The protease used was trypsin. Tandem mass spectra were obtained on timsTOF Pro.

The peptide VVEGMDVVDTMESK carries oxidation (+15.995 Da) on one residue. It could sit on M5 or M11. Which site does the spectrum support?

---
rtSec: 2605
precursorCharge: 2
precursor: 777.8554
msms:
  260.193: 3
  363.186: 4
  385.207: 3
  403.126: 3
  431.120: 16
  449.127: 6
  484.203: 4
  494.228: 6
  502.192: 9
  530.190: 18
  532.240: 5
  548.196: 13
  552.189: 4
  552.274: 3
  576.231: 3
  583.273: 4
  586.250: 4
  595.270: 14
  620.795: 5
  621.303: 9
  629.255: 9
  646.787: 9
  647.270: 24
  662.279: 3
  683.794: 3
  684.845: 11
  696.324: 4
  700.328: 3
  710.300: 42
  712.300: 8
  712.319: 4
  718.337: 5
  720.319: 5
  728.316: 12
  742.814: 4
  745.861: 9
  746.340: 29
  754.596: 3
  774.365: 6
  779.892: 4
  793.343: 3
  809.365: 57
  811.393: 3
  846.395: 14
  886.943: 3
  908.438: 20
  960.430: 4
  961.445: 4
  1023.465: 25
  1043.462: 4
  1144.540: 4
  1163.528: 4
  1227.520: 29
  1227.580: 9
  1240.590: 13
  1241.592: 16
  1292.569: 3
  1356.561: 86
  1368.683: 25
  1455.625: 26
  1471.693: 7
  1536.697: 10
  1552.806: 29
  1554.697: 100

Assigned site M5: VVEGM[+15.9949]DVVDTMESK. Compatible with y6 at 710.300, b7 at 746.340 and y7 at 809.365: M5. Not compatible: M11.

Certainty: very high, 99%
Peaks accounted for:
m/z 1554.70: precursor
m/z 1356.56: y12
m/z 809.37: y7
m/z 710.30: y6
m/z 1227.52: y11
m/z 746.34: b7
m/z 1455.63: y13
m/z 1023.47: y9
m/z 647.27: b6
m/z 908.44: y8
m/z 595.27: y5
m/z 728.32: y13^2
m/z 629.26: b6-H2O
m/z 494.23: y4
m/z 532.24: b5
m/z 718.34: a7
m/z 1043.46: b10-H2O
m/z 363.19: y3
m/z 583.27: b6-CH4SO
m/z 1163.53: y11-CH4SO
m/z 960.43: b9
m/z 1292.57: y12-CH4SO
m/z 385.21: b4